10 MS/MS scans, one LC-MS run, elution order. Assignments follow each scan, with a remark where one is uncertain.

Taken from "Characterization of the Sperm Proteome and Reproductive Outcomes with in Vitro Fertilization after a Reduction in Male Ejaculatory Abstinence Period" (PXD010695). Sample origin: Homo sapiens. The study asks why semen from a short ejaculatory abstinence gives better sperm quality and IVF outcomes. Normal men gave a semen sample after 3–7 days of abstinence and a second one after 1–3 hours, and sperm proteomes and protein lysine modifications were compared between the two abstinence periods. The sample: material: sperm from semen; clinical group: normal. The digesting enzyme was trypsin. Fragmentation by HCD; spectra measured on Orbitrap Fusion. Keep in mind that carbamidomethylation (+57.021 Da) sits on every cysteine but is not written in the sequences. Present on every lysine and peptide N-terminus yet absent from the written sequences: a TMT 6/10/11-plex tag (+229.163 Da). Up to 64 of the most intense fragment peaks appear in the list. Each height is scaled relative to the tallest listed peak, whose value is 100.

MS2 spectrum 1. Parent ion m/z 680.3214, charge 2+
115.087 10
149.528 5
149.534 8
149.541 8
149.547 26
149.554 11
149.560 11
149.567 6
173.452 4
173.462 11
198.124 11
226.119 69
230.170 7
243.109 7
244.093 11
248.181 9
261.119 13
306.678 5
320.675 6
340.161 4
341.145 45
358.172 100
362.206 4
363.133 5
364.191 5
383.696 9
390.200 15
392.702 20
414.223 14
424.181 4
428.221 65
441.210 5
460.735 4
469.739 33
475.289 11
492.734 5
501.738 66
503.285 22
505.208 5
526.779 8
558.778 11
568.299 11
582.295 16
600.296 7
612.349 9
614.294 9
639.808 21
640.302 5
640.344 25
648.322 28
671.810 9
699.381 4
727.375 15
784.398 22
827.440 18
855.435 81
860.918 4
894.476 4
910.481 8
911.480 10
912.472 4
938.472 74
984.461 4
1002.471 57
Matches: unidentified

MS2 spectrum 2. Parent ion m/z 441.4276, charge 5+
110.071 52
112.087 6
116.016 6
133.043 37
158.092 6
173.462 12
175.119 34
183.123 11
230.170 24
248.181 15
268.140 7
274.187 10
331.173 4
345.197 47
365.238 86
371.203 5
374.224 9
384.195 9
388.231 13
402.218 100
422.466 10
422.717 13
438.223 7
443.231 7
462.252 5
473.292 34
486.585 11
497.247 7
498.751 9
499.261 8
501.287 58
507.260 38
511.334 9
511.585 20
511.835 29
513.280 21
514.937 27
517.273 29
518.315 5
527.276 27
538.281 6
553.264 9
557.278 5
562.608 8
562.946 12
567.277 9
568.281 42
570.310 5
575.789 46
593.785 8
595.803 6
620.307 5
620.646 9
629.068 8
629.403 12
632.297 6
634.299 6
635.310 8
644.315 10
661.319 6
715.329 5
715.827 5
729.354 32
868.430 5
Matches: unknown

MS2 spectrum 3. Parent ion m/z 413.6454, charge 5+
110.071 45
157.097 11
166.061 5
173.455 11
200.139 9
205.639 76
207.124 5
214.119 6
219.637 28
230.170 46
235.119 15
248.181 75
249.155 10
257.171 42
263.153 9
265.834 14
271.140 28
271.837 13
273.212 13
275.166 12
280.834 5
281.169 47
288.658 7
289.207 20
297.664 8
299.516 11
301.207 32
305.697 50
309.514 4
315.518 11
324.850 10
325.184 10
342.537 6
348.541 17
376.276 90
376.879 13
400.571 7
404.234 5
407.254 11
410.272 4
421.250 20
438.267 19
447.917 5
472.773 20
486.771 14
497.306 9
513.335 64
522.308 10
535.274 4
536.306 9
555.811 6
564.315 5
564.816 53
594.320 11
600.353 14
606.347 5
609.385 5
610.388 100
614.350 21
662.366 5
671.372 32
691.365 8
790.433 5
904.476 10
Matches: unassigned

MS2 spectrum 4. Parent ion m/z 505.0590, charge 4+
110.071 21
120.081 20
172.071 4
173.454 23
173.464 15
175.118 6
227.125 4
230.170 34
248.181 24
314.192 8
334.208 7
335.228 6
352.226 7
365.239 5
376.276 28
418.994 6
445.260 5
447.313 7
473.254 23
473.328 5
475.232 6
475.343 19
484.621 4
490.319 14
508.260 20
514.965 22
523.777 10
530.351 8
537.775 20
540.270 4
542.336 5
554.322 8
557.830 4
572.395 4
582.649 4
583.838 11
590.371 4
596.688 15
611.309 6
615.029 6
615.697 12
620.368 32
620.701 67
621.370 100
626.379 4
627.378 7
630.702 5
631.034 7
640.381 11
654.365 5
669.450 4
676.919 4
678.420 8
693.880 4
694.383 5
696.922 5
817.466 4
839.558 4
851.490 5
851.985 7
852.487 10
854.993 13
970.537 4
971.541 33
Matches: not identified

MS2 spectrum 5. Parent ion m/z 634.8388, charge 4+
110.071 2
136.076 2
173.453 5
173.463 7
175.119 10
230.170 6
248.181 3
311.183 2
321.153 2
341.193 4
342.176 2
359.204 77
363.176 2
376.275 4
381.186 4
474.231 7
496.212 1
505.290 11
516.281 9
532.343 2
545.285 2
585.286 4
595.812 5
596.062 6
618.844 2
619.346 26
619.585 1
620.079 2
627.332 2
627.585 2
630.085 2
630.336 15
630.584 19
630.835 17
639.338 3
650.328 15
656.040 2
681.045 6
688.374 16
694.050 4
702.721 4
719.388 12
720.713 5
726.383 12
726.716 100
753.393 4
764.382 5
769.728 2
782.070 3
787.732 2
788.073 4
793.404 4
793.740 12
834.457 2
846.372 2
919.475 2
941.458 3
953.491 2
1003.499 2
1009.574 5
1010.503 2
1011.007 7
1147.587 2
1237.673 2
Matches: no peptide assigned

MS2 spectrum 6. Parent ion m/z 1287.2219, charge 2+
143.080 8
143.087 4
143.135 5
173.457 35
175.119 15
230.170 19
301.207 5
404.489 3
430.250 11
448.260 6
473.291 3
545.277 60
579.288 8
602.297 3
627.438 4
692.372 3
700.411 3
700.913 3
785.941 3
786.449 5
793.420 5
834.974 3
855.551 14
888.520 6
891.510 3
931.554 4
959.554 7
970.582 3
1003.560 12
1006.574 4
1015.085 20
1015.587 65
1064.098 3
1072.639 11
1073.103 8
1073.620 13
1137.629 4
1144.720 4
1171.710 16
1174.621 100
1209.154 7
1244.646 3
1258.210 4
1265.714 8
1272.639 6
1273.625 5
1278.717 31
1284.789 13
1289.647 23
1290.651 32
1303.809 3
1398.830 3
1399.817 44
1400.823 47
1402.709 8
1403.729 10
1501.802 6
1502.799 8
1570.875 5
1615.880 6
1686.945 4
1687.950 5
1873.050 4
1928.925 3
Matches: no reliable match

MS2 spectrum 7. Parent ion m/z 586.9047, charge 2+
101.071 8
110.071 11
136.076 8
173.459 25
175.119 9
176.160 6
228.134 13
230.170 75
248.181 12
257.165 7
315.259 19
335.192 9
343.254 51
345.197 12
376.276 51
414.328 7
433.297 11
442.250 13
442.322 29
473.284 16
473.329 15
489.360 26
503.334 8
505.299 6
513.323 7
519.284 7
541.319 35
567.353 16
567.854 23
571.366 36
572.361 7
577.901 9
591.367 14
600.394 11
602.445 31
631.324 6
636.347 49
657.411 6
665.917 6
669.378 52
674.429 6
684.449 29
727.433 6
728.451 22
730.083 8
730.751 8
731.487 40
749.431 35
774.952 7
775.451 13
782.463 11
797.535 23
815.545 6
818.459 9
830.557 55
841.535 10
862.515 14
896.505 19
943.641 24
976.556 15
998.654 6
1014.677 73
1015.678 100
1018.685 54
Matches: not identified

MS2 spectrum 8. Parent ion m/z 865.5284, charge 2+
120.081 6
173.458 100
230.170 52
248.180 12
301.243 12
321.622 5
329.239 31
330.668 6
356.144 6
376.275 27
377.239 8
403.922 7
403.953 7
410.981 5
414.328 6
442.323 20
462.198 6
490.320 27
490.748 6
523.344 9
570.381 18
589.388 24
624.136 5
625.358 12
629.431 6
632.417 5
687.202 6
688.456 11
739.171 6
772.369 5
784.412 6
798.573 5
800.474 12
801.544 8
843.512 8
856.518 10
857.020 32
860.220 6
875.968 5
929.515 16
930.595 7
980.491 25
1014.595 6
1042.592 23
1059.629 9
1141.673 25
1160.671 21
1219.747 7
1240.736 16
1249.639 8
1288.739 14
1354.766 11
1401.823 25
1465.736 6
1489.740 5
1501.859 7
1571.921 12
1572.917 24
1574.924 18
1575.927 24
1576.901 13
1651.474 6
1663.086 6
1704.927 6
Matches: no confident match

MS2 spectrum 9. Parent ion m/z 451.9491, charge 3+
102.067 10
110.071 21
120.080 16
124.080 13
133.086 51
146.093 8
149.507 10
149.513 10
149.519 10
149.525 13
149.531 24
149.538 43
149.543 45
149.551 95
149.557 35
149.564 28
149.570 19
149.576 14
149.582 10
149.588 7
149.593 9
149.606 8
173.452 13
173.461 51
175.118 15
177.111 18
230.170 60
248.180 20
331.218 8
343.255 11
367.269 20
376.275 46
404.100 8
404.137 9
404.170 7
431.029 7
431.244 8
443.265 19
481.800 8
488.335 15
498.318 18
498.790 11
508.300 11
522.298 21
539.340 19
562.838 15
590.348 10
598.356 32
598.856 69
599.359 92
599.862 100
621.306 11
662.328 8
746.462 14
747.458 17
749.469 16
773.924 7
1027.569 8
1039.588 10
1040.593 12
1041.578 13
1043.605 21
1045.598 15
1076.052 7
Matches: unknown

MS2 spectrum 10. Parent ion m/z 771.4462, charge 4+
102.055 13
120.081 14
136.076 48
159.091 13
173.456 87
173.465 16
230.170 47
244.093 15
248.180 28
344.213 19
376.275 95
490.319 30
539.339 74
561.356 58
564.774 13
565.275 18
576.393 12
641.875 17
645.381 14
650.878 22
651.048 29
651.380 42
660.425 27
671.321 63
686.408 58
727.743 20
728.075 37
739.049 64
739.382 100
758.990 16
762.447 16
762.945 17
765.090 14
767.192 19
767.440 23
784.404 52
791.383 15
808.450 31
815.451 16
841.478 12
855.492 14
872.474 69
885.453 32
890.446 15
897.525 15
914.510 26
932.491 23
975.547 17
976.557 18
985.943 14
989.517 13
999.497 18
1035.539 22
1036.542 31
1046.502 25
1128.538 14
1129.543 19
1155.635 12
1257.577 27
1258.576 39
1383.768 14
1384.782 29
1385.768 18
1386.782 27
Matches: unidentified